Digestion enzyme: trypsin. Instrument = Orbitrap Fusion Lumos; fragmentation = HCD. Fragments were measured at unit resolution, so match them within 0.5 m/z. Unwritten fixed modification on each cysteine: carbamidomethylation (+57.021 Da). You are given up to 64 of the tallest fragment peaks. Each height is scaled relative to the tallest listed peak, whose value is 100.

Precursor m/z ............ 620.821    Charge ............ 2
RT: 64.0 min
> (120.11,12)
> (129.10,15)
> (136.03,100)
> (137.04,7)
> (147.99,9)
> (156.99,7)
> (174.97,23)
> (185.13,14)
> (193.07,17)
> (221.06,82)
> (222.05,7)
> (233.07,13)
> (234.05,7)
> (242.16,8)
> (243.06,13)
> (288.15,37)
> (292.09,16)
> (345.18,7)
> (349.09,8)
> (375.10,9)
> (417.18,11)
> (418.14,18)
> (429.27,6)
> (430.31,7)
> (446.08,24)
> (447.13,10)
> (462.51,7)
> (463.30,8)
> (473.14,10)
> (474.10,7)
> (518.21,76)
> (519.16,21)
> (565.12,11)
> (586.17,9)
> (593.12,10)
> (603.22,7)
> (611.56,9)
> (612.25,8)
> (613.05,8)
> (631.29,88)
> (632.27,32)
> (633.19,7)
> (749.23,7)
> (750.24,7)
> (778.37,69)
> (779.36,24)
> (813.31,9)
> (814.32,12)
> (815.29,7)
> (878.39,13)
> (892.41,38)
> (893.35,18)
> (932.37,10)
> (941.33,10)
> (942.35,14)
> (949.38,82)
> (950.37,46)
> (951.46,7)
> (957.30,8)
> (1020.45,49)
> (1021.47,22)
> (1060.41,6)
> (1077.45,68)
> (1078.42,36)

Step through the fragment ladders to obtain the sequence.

Neutral precursor mass: 1239.627 Da, from m/z 620.821 at charge 2+.

y series from the C-terminal end, starting value H2O + H+ (19.018):
y1 174.97: +155.95 = R
y2 288.15: +113.18 = L/I
y3 417.18: +129.03 = E
y4 518.21: +101.03 = T
y5 631.29: +113.08 = L/I
y6 778.37: +147.08 = F
y7 892.41: +114.04 = N
y8 949.38: +56.97 = G
y9 1020.45: +71.07 = A
y10 1077.45: +57.00 = G
What is left from the last y ion to MH+: 163.18 = Y

b series read N-terminus first; origin at a proton (1.007):
b2 221.06: +220.05 = a gap that could be G + Y
b3 292.09: +71.03 = A
b4 349.09: +57.00 = G

Assigned peptide YGAGNFITELR, theoretical mass 1239.625 Da. The mass differences alone cannot distinguish L from I.

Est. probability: 99%
Fragment assignments: 120.11 (imm(F)) | 156.99 (y1-H2O) | 174.97 (y1) | 193.07 (a2) | 221.06 (b2) | 288.15 (y2) | 292.09 (b3) | 349.09 (b4) | 417.18 (y3) | 446.08 (b5-NH3) | 518.21 (y4) | 519.16 (y4 M+1) | 593.12 (b6-NH3) | 611.56 (prec-H2O²⁺) | 631.29 (y5) | 632.27 (y5 M+1) | 778.37 (y6) | 779.36 (y6 M+1) | 892.41 (y7) | 893.35 (y7 M+1) | 932.37 (y8-NH3) | 949.38 (y8) | 950.37 (y8 M+1) | 1020.45 (y9) | 1021.47 (y9 M+1) | 1060.41 (y10-NH3) | 1077.45 (y10) | 1078.42 (y10 M+1)